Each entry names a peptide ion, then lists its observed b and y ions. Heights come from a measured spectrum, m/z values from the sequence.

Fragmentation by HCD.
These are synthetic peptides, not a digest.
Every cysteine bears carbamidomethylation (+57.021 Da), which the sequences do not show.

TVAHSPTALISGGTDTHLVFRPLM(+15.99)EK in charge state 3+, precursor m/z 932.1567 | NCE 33
1803.906=276 [y16+] 1386.756=133 [y11+] 1285.708=124 [y10+] 1193.625=556 [y22++] 1150.109=1000 [y21++] 1148.650=369 [y9+]
1051.059=142 [y19++] 1035.566=333 [y8+] 1015.541=100 [y18++] 991.557=79 [b10+] 958.999=99 [y17++] 936.497=261 [y7+]
902.457=280 [y16++] 880.452=109 [b18++] 878.473=197 [b9+] 823.910=109 [b17++] 789.429=103 [y6+] 765.389=140 [b8+]
751.395=83 [y12++] 693.882=99 [y11++] 633.328=125 [y5+] 496.251=758 [b5+] 409.219=581 [b4+] 212.099=65 [y3++]
201.123=277 [b2+] 147.113=100 [y1+]

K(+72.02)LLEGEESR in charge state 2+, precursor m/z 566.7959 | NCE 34
932.468=293 [y8+] 819.384=1000 [y7+] 706.300=414 [y6+] 577.258=303 [y5+] 556.334=16 [b4+] 520.236=16 [y4+]
466.738=12 [y8++] 427.292=133 [b3+] 391.194=58 [y3+] 314.207=211 [b2+] 262.151=116 [y2+] 175.119=213 [y1+]

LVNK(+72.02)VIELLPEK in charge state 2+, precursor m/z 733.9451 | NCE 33
1254.730=180 [y10+] 1140.688=67 [y9+] 940.571=366 [y8+] 868.514=351 [b7+] 841.503=404 [y7+] 728.419=159 [y6+]
626.387=53 [b5+] 599.376=69 [y5+] 527.319=146 [b4+] 486.292=206 [y4+] 434.761=39 [b7++] 373.208=1000 [y3+]
327.203=102 [b3+] 276.155=57 [y2+] 213.160=254 [b2+] 147.113=192 [y1+]

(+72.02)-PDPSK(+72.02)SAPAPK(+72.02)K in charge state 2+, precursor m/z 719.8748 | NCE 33
1154.642=185 [y10+] 1057.589=82 [y9+] 970.557=102 [y8+] 924.431=80 [b8+] 770.441=395 [y7+] 683.409=151 [y6+]
612.372=682 [y5+] 577.824=303 [y10++] 444.282=1000 [y3+] 382.161=88 [b3+] 347.229=69 [y2+] 170.081=247 [b1+]
147.113=312 [y1+]

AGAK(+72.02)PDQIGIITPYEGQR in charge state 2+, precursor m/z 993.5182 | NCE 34
1586.817=904 [y14+] 1489.765=75 [y13+] 1374.738=182 [y12+] 1246.679=259 [y11+] 1133.595=1000 [y10+] 1076.573=119 [y9+]
1023.547=19 [b10+] 963.489=430 [y8+] 910.463=16 [b9+] 853.441=52 [b8+] 850.405=415 [y7+] 793.912=14 [y14++]
749.358=445 [y6+] 740.357=49 [b7+] 652.305=26 [y5+] 612.299=14 [b6+] 497.272=18 [b5+] 489.242=31 [y4+]
400.219=209 [b4+] 360.199=177 [y3+] 303.178=11 [y2+] 200.103=111 [b3+] 175.119=136 [y1+] 129.066=29 [b2+]

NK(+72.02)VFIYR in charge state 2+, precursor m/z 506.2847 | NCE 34
897.519=77 [y6+] 697.403=1000 [y5+] 598.335=718 [y4+] 561.303=16 [b4+] 451.266=145 [y3+] 414.235=133 [b3+]
338.182=123 [y2+] 315.166=498 [b2+] 175.119=333 [y1+]

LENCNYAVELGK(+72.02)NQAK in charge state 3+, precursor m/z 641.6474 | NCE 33
1129.621=37 [y10+] 1093.462=23 [b9+] 1058.584=142 [y9+] 959.516=325 [y8+] 830.473=411 [y7+] 717.389=1000 [y6+]
660.367=163 [y5+] 460.251=263 [y4+] 415.740=74 [y7++] 359.198=28 [y6++] 357.177=36 [b3+] 346.208=66 [y3+]
330.687=22 [y5++] 243.134=111 [b2+] 218.150=85 [y2+] 147.113=143 [y1+]

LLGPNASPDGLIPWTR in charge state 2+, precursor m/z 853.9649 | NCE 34
1480.754=100 [y14+] 1423.733=39 [y13+] 1326.680=76 [y12+] 1212.637=186 [y11+] 1141.600=468 [y10+] 1054.568=1000 [y9+]
1035.547=14 [b11+] 957.515=67 [y8+] 922.463=16 [b10+] 842.488=390 [y7+] 785.467=12 [y6+] 740.881=8 [y14++]
712.370=23 [y13++] 672.383=83 [y5+] 653.362=24 [b7+] 571.304=7 [y10++] 559.299=660 [y4+] 527.788=19 [y9++]
479.261=10 [y8++] 462.246=31 [y3+] 284.197=18 [b3+] 276.167=33 [y2+] 227.175=26 [b2+] 175.119=107 [y1+]

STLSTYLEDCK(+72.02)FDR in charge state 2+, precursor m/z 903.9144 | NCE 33
637.330=194 [y4+] 437.214=210 [y3+] 389.203=99 [b4+] 302.171=391 [b3+] 290.146=158 [y2+] 189.087=592 [b2+]
175.119=1000 [y1+]

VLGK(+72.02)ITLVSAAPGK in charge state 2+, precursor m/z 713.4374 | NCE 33
1213.715=295 [y12+] 1156.694=37 [y11+] 956.578=457 [y10+] 843.493=599 [y9+] 797.513=33 [b7+] 742.446=166 [y8+]
684.429=56 [b6+] 629.362=225 [y7+] 583.381=41 [b5+] 578.850=17 [y11++] 530.293=290 [y6+] 470.297=253 [b4+]
443.261=76 [y5+] 372.224=223 [y4+] 301.187=1000 [y3+] 270.181=52 [b3+] 213.160=290 [b2+] 204.134=101 [y2+]
147.113=130 [y1+]

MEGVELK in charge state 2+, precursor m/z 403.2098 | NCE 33
674.372=163 [y6+] 545.329=217 [y5+] 488.308=31 [y4+] 389.239=59 [y3+] 318.112=25 [b3+] 261.090=68 [b2+]
260.197=263 [y2+] 147.113=1000 [y1+]